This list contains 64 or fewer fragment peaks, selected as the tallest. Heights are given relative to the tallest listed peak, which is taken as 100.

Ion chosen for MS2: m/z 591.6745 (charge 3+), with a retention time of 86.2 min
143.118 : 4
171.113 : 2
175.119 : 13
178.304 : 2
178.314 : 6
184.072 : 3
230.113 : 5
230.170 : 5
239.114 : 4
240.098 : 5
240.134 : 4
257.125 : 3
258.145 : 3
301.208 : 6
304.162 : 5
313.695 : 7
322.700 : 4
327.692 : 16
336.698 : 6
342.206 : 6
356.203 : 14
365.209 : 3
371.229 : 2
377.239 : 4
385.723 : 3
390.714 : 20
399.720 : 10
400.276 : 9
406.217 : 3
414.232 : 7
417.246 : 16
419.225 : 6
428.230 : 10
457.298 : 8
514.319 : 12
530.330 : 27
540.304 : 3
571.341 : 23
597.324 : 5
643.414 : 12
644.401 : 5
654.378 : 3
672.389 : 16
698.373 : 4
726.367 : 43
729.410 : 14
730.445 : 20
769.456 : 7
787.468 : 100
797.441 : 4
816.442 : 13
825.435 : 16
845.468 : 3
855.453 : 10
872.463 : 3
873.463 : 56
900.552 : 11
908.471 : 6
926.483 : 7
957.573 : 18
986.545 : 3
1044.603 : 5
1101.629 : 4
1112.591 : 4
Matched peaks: y1 at 175.119, y2 at 304.162, y3 at 417.246, y4 at 530.330, y5 at 643.414, y6 at 730.445, y7 at 787.468, y8 at 900.552, y9 at 957.573, y10 at 1044.603, y11 at 1101.629, b1 at 301.208, b2 at 400.276, b3 at 457.298, b4 at 514.319, b5 at 571.341, b6 at 672.389, b7 at 729.410, b8 at 816.442, b9 at 873.463, b10 at 986.545, y5-NH3^2 at 313.695, y7-H2O at 769.456, y7-NH3^2 at 385.723, b6-H2O at 654.378, b9-H2O at 855.453, b12-H2O at 1112.591, a9 at 845.468, int GL-CO at 143.118, int GL at 171.113, int SGL-H2O at 240.134, int SGL at 258.145, int LGSL at 371.229, tag ion at 230.170
Likeliest peptide: (tmt)-AVGGGTGSGLGSLLLER, 99%
Formula: C73[13C]4H134N21[15N]O25 | Monoisotopic mass: 1771.9995 Da | Mass error: +1.2 ppm | Explained intensity: 65% | Cleavages seen: 16 of 16 | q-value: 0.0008 | Measured neutral mass: 1772.002 Da | Termini: one end was not made by the enzyme | Order not fixed by the main ion series: none

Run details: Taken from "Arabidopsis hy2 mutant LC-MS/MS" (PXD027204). The sample is from Arabidopsis thaliana. Conditions of this sample: strain: Col-4; material: seedlings; genotype: wild type; medium: half-strength Murashige and Skoog, 1% sucrose, agar; fraction: 5. Protein cleavage by trypsin. The fragmentation method was HCD, and the measurements were made on Orbitrap Fusion Lumos.